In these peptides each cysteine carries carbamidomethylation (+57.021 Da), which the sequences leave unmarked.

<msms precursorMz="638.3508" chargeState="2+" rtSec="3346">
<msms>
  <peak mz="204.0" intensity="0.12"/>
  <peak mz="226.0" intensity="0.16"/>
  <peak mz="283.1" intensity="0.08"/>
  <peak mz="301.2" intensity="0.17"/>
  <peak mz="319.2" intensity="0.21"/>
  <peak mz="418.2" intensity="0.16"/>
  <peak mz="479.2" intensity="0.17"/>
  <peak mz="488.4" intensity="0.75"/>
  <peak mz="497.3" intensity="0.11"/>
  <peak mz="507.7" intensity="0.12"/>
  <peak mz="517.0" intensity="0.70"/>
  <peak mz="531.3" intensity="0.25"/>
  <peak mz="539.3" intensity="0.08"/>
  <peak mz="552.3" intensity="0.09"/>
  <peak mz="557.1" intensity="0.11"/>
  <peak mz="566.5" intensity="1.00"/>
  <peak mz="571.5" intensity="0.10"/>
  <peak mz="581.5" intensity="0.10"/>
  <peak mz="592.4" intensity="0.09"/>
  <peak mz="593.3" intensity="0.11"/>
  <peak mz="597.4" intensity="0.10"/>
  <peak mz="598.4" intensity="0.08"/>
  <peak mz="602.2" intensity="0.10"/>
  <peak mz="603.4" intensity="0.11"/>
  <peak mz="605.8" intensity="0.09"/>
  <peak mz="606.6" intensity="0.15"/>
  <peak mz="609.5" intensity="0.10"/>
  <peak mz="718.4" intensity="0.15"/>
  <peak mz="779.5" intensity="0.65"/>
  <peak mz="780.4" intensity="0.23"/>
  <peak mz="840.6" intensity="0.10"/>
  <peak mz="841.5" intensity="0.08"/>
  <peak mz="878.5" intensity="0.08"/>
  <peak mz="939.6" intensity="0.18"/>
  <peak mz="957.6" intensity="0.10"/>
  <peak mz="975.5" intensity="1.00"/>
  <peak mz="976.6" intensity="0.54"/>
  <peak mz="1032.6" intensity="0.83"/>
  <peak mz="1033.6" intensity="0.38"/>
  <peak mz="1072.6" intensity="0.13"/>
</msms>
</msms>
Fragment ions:
204.0 → y2
283.1 → b4-H2O
301.2 → b4
319.2 → y3
418.2 → y4
479.2 → b6-H2O
488.4 → y9^2
497.3 → b6
517.0 → y10^2
531.3 → y5
566.5 → y11^2
779.5 → y7
780.4 → y7 13C
878.5 → y8
939.6 → b10-H2O
957.6 → b10
975.5 → y9
976.6 → y9 13C
1032.6 → y10
1033.6 → y10 13C
1072.6 → b11
Shortlist: {"GSVGPVFTLVDGK": "99%"}
Modifications: none
Share of listed intensity explained: 80%
Cleavages seen: 9 of 12
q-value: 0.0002
Taxon: Trypanosoma cruzi
Precursor neutral mass: 1274.687 Da

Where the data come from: Source organism: Trypanosoma cruzi Dm28c. Recorded for this sample: strain: Dm28c; genotype: wild type. Proteolytic enzyme: trypsin. Instrument used: LTQ Orbitrap XL ETD. Fragments were measured at unit resolution, so match them within 0.5 m/z.